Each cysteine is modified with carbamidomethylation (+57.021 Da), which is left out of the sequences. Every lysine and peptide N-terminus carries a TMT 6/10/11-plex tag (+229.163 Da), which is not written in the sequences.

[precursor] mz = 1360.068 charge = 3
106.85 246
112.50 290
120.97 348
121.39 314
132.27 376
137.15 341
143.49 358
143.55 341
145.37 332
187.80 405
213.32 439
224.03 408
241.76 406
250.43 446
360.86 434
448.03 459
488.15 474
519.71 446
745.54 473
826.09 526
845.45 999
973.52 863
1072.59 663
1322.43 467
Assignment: GQLTTDQVFPYPSVLNEEQTQFLKELVGPVSR [low, 60%]
Peak labels: b6 845.45, b7 973.52, b8 1072.59

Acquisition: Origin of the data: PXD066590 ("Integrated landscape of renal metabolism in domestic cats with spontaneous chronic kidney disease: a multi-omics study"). Source organism: Felis catus. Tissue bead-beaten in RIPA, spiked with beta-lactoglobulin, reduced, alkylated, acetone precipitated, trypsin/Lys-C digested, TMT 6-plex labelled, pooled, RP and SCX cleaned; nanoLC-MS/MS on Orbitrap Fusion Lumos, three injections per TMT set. Recorded for this sample: material: kidney medulla. The digestion used trypsin. Run on Orbitrap Fusion Lumos.